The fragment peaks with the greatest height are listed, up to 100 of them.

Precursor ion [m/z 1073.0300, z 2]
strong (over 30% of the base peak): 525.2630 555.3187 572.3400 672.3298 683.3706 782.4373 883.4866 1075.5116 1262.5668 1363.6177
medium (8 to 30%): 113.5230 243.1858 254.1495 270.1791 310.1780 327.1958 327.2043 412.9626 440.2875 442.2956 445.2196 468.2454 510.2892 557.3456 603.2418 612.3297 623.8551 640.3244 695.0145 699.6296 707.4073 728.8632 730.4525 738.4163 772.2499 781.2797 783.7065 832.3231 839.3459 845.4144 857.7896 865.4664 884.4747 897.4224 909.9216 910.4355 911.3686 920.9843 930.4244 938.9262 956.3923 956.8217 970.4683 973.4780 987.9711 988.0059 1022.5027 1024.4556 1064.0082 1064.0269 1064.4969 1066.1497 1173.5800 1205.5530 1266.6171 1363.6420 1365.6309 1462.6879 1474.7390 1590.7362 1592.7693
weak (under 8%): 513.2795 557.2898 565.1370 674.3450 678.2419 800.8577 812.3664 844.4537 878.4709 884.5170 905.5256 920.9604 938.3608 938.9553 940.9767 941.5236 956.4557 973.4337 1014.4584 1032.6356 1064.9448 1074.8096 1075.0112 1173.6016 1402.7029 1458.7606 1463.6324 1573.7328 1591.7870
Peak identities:
270.18  b2
310.18  y2
327.20  b3
440.29  b4
468.25  y4
525.26  y5
555.32  b5
672.33  y6
683.37  b6
782.44  b7
865.47  b8-H2O
883.49  b8
909.92  y17 2+
973.48  y9
987.97  y19 2+
1064.03  prec-H2O 2+
1064.50  prec-NH3 2+
1205.55  y11
1262.57  y12
1363.62  y13
1402.70  b13
1462.69  y14
1573.73  y15-NH3
1590.74  y15
Call: [+57.0215]-IVGLDQVTGMTETAFGSAYK
Certainty: 0.90
Molecular formula: C94H149N23O32S
Calculated monoisotopic mass: 2144.0460 Da
Precursor mass error: -0.2 ppm
Backbone bonds with an ion: 15 of 19
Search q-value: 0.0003
Neutral mass: 2144.045 Da
Stretches of unproven order: M10-T11, E12-T13, S17-A18, Y19-K20

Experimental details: Sample origin: Homo sapiens. Recorded for this sample: strain: FreeStyle 293-F; material: cells; treatment: glucagon (1-29); dose: 1 µM; time: 10 min. Digestion of the proteins employed trypsin.